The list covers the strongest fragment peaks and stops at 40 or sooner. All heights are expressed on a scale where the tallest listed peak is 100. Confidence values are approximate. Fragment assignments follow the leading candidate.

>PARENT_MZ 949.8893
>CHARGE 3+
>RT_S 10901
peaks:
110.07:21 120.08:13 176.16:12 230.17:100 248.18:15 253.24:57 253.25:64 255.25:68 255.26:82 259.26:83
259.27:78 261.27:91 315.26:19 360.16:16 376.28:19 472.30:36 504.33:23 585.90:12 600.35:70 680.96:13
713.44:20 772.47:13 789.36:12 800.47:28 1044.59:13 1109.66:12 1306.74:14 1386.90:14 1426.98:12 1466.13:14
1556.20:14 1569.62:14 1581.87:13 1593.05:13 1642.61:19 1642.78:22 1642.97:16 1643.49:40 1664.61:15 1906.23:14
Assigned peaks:
  120.08 imm F
  230.17 whole tag
  315.26 a1
  376.28 y1
  472.30 b2
  504.33 y2
  600.35 b3
  713.44 b4
  772.47 a5
  800.47 b5
  1044.59 b7
Candidate peptides: {"[TMT6plex]-IEQISPFPFDLVK[TMT6plex]EEIQK[TMT6plex]": 0.90}
Molecular formula: C125[13C]12H218N25[15N]3O36
Theoretical neutral mass: 2846.6402 Da
Mass error: +2.1 ppm
Species: Mytilus galloprovincialis
Precursor neutral mass: 2846.646 Da
Order not fixed by the main ion series: I1-E2, P6-F7, P8-I16

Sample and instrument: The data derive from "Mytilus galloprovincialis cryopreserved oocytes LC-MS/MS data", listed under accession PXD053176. Sample source (organism): Mytilus galloprovincialis. Conditions of this sample: material: oocytes; multiplexed conditions: seawater control, DMSO 1.5 M, ethylene glycol 1.5 M, each cryoprotectant with flash freezing or monitored slow freezing; fraction: 6. The digest was prepared with trypsin. Measured on LTQ Orbitrap Elite.